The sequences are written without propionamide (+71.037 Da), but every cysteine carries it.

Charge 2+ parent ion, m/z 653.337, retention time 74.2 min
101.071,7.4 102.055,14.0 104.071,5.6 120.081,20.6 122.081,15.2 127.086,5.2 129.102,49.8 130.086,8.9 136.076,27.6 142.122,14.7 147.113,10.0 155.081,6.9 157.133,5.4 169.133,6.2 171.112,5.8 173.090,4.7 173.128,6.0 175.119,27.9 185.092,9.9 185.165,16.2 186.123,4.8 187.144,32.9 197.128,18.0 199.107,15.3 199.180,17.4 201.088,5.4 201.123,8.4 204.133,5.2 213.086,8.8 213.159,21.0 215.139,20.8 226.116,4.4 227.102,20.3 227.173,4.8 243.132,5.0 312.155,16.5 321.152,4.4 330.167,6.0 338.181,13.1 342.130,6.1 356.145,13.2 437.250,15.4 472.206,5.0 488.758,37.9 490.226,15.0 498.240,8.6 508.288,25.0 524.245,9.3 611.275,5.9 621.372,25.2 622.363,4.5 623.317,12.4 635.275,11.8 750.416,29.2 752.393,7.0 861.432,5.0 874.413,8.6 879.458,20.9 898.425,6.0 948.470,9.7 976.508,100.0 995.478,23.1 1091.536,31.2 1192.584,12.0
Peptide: ITDPEELAVYR, 99%
Mods: none; Calculated mass: 1304.6612 Da; Intensity explained: 59%; Backbone bonds with an ion: 10 of 10; Order taken from the database: none
Annotation:
175.119  y1
338.181  y2
437.250  y3
508.288  y4
621.372  y5
750.416  y6
879.458  y7
976.508  y8
488.758  y8^2
1091.536  y9
1192.584  y10
215.139  b2
330.167  b3
321.152  y2-NH3
197.128  b2-H2O
312.155  b3-H2O
187.144  a2
171.112  internal AV
185.092  internal DP-CO
199.107  internal PE-CO
213.086  internal DP
227.102  internal PE
243.132  internal EL
342.130  internal DPE
356.145  internal PEE
102.055  immonium E
136.076  immonium Y

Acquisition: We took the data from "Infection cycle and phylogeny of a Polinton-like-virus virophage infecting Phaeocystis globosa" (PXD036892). Digestion enzyme: trypsin. These are HCD spectra.